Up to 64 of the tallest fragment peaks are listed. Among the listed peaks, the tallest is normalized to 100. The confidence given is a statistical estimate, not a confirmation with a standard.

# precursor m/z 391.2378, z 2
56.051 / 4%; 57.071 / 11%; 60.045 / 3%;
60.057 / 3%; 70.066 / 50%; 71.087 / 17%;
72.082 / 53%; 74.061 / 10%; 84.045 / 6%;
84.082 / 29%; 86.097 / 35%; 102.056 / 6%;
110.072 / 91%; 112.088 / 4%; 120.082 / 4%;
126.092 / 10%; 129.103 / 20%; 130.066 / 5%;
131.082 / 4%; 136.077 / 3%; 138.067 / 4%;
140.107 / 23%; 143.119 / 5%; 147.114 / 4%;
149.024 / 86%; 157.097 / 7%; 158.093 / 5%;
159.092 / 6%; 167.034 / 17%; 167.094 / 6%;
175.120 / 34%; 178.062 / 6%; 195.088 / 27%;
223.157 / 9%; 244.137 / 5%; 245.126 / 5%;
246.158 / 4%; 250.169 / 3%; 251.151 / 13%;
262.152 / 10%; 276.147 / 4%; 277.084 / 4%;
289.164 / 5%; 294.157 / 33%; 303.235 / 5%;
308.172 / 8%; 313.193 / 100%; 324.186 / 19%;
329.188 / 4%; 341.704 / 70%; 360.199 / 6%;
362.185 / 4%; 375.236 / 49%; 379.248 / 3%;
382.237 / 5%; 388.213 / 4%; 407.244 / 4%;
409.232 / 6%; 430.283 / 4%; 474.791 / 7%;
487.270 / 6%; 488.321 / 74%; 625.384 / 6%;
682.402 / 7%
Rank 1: VGHLLSR
Probability: 99%
Calculated monoisotopic mass: 780.4606 Da
Mass error: +0.5 ppm
Explained intensity: 63%
Bond coverage: 6 of 6
Precursor neutral mass: 780.461 Da
Interpreted peaks: y5(2+) 313.193; immonium H 110.072; y4 488.321; y6(2+) 341.704; immonium V 72.082; y3 375.236; immonium L/I 86.097; y1 175.120; b3 294.157; int(GH) 195.088; a2 129.103; int(HL) 251.151; y2 262.152; int(HL-28) 223.157; int(GHL) 308.172; y6 682.402; b2 157.097; int(GH-28) 167.094; y5 625.384; parent-18(2+) 382.237; y2-17 245.126; y1-17 158.093; b4 407.244; immonium R-17 112.088; b3-18 276.147; a4 379.248; immonium S 60.045

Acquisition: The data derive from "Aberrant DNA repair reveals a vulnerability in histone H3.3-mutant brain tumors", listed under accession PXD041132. This sample is of Homo sapiens origin. Recorded for this sample: strain: U2OS; material: cells (histone gel bands from total extract). Enzymatic digestion was performed using trypsin. Mass spectrometer: Q Exactive HF. Fragmentation method: HCD.